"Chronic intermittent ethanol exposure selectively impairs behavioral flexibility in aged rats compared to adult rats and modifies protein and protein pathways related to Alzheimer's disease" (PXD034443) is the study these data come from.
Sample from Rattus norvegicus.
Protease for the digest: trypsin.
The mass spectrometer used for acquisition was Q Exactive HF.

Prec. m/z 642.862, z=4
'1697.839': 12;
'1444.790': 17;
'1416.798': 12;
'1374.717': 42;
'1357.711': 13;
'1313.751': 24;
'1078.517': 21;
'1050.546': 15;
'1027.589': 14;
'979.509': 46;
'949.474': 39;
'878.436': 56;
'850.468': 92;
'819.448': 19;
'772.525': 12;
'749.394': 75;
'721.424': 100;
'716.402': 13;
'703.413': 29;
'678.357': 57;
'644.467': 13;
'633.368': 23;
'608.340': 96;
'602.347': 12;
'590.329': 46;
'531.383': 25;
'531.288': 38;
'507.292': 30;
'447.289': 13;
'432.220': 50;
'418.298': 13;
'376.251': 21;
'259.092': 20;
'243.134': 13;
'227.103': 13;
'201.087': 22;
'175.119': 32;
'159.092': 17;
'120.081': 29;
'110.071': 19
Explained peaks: 175.119 y1; 716.402 y7; 1027.589 y10; 1697.839 y16; 418.298 b1; 531.383 b2; 644.467 b3; 772.525 b4; 1313.751 b9; 1444.790 b10; 1416.798 a10; 110.071 H immonium
Peptide call: [+304.2071]-LLIQVGHEPMPPTLGTNVLGR with a sodium ion in place of a proton (+21.982 Da); the site is not settled 0.90
Species: Rattus norvegicus
Observed mass: 2567.419 Da